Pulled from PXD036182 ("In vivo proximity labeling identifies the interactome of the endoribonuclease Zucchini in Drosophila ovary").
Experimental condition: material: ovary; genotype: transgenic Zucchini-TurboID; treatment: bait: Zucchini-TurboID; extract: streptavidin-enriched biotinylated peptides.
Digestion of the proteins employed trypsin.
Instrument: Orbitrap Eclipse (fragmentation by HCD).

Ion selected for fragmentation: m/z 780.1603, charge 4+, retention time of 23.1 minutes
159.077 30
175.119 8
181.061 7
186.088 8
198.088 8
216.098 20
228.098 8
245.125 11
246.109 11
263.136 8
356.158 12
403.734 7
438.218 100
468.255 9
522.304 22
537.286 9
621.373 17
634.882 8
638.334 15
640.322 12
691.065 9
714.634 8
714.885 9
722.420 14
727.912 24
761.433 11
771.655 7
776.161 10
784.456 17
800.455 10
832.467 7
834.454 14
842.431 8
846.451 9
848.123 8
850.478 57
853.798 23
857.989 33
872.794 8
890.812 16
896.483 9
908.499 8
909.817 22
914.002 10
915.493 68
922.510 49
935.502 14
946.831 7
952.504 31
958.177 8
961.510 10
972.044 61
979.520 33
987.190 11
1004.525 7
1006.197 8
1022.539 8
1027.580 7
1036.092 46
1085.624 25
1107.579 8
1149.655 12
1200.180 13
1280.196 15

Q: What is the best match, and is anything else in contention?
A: TGSQGQC[Carbamidomethyl]TQVKVEFLGEQNRQIIRNVK (99%)

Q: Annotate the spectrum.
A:
ion	m/z
b2	159.08
int QG	186.09
int SQ-H2O	198.09
int SQ	216.10
b3-H2O	228.10
b3	246.11
b4-H2O	356.16
y10++	634.88
y17+++	691.07
y12++	727.91
y13++	784.46
y20+++	800.46
y21+++	853.80
y14++	857.99
y22+++	896.48
y15-NH3++	914.00
y23+++	915.49
y15++	922.51
y24+++	958.18
y16++	972.04
y25+++	987.19
y26+++	1006.20
y17-NH3++	1027.58
y17++	1036.09
y18++	1085.62
y19++	1149.66
y20++	1200.18
y21++	1280.20

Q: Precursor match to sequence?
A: The theoretical m/z is 780.1610, which gives an error of -0.9 ppm.

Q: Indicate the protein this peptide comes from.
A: Small ribosomal subunit protein eS28 (RpS28b, Q9W334), residues 17 to 43.